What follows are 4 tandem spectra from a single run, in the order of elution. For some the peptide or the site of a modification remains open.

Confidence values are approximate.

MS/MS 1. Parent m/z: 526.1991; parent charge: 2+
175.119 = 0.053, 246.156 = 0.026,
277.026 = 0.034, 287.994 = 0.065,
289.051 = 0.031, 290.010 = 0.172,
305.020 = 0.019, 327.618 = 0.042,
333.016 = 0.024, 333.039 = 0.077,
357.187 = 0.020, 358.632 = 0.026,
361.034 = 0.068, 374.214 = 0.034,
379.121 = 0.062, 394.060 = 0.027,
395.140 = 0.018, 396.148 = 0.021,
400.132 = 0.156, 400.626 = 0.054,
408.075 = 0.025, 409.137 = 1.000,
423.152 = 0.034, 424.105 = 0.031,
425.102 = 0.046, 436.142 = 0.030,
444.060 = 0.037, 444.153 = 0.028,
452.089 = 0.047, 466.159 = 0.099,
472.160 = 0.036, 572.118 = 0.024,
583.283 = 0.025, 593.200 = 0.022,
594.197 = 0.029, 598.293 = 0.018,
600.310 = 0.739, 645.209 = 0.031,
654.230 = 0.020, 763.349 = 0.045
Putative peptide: no confident match
Precursor neutral mass: 1050.384 Da

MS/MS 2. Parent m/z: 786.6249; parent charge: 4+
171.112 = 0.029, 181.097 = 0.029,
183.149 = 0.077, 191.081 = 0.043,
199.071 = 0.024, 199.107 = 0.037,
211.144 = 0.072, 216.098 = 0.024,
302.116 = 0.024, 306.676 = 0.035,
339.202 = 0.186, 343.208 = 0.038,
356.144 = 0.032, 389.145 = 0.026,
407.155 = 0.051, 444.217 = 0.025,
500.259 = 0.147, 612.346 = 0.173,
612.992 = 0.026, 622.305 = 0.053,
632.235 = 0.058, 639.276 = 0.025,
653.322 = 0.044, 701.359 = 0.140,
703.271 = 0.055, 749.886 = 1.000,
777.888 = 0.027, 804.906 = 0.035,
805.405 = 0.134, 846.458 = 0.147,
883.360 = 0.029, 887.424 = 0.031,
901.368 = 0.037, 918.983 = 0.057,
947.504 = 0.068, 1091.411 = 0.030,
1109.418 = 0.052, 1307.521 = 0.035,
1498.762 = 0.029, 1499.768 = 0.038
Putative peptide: ESW[Trp->Kynurenin]PGM[Oxidation]GSGEAPTPLQPPEEVTPHPATPAR
Confidence in the match: very low
Other contenders: ESW[Trp->Kynurenin]P[Oxidation]GMGSGEAPTPLQPPEEVTPHPATPAR - very low
The peaks do not settle the modification site.
Precursor neutral mass: 3142.470 Da
Assigned peaks (top candidate): 171.112 = int. PT-CO; 181.097 = int. PT-H2O; 183.149 = int. PL-CO; 199.071 = b_2-H2O; 199.107 = int. PT; 211.144 = int. PL; 302.116 = int. PGM[Oxidation]; 306.676 = y_6++; 339.202 = int. PLQ; 343.208 = y_3; 356.144 = int. PEE; 389.145 = b_3-H2O; 407.155 = b_3; 500.259 = y_14+++; 612.346 = y_6; 612.992 = y_17+++; 701.359 = y_13++; 749.886 = y_14++; 804.906 = y_15-H2O++; 805.405 = y_15-NH3++; 846.458 = y_8; 918.983 = y_17++; 947.504 = y_9; 1091.411 = b_11-H2O; 1109.418 = b_11; 1307.521 = b_13; 1498.762 = y_14; 1499.768 = y_14 iso1

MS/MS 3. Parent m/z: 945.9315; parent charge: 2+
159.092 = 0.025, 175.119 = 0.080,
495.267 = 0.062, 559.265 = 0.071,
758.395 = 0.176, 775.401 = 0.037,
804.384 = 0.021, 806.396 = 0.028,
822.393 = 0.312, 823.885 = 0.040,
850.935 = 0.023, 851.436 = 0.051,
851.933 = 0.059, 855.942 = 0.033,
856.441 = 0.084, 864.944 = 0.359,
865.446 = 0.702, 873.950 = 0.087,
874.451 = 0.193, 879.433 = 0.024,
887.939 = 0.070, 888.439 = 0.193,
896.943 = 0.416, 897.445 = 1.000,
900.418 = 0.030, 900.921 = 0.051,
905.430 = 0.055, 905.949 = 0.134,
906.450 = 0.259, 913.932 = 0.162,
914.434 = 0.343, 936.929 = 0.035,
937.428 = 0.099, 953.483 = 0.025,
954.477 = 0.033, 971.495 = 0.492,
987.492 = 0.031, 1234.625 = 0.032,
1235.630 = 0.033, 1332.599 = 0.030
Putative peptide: M[Oxidation]PSARPPS[Phospho]PPLSSWER
Confidence in the match: high
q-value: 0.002
Species: Homo sapiens
Precursor neutral mass: 1889.848 Da
Order taken from the database: M1-P2, S3-R5, P6-S8, P9-E15
Assigned peaks: 159.092 = imm W; 175.119 = y_1; 495.267 = b_5-CH4SO; 559.265 = b_5; 822.393 = b_8-H3PO4; 823.885 = y_14++; 896.943 = p-H3PO4++; 913.932 = p-CH4SO++; 914.434 = p-CH4SO++ iso1; 936.929 = p-H2O++; 953.483 = y_8-H2O; 954.477 = y_8-NH3; 971.495 = y_8; 1234.625 = y_11-H3PO4; 1235.630 = y_11-H3PO4 iso1; 1332.599 = y_11

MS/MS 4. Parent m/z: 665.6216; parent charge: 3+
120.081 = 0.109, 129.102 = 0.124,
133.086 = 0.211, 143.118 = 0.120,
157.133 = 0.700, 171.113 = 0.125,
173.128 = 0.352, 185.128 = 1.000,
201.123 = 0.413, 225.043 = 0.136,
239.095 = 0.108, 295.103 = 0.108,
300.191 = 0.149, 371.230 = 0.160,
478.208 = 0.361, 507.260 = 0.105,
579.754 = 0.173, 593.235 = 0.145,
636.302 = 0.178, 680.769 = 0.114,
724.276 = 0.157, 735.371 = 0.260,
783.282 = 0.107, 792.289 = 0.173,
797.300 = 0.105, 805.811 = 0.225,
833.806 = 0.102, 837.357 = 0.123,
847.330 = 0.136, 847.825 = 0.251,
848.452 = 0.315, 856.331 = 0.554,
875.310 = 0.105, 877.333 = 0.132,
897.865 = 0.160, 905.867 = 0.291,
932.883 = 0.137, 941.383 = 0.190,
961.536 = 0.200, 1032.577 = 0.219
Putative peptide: LAVTSYADIADLMDC[Carbamidomethyl]GNK with a calcium ion in place of two protons (+37.947 Da); the site is not settled
Confidence in the match: high
Species: Homo sapiens
Precursor neutral mass: 1993.843 Da
Assigned peaks: 129.102 = y_1-H2O; 143.118 = int. AV-CO; 157.133 = a_2; 171.113 = int. AV; 173.128 = int. VT-CO; 185.128 = b_2; 201.123 = int. VT; 478.208 = y_4; 593.235 = y_5; 680.769 = y_12++; 724.276 = y_6; 797.300 = y_14-NH3++; 805.811 = y_14++; 837.357 = y_7; 847.330 = y_15-H2O++; 847.825 = y_15-NH3++; 856.331 = y_15++; 905.867 = y_16++; 932.883 = y_17-NH3++; 941.383 = y_17++

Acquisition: The specimen is from Homo sapiens. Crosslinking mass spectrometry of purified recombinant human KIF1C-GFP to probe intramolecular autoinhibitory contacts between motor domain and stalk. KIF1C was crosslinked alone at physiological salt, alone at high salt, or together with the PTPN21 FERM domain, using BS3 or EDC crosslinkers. Purified KIF1C-GFP (with or without PTPN21-FERM) crosslinked with BS3 or EDC/sulfo-NHS, quenched, reduced, alkylated, trypsin digested, C18 stage-tip desalted; nano LC-MS/MS on Orbitrap Fusion, HCD, top speed mode. Experimental condition: material: purified recombinant KIF1C-GFP; treatment: none (KIF1C alone); salt: 500 mM NaCl. Proteins were proteolysed with trypsin. These spectra were measured on Orbitrap Fusion.